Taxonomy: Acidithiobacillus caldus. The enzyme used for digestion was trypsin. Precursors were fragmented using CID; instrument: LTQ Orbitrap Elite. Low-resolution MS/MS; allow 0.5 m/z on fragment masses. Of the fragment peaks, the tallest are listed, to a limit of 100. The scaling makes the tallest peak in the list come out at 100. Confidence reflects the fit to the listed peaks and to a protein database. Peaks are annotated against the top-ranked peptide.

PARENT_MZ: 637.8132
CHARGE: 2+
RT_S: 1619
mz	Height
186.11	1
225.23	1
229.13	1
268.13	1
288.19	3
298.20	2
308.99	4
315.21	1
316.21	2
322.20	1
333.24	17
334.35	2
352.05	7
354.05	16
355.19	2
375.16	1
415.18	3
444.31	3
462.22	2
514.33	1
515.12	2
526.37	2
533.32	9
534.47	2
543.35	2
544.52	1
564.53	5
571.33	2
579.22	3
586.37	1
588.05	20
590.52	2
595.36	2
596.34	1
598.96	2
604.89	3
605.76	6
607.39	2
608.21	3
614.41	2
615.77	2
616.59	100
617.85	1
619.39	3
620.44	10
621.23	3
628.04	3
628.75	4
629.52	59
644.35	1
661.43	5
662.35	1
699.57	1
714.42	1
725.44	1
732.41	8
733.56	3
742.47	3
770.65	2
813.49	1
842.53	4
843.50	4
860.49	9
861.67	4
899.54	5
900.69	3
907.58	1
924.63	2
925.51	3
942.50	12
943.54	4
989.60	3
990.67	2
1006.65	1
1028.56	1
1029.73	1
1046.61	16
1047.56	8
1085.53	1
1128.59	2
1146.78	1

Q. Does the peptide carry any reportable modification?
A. Yes. Modification list: carbamylation on the N-terminus.

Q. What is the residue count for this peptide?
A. 11 residues.

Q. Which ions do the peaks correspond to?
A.
333.24 y2
415.18 b4
444.31 y3-H2O
533.32 y4
534.47 y4 M+1
543.35 b5
588.05 y10^2
614.41 b6
661.43 y5
662.35 y5 M+1
732.41 y6
733.56 y6 M+1
742.47 b7
842.53 y7-H2O
860.49 y7
861.67 y7 M+1
925.51 b9-NH3
942.50 b9
943.54 b9 M+1
989.60 y8
990.67 y8 M+1
1046.61 y9
1047.56 y9 M+1
1128.59 b10

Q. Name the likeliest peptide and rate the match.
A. (carb)-GKGEQAQAEWK
Reliability: 90%

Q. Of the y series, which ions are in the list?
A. y2, y4, y5, y6, y7, y8, y9 and y10.

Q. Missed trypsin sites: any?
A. Missed sites: 1, after K2.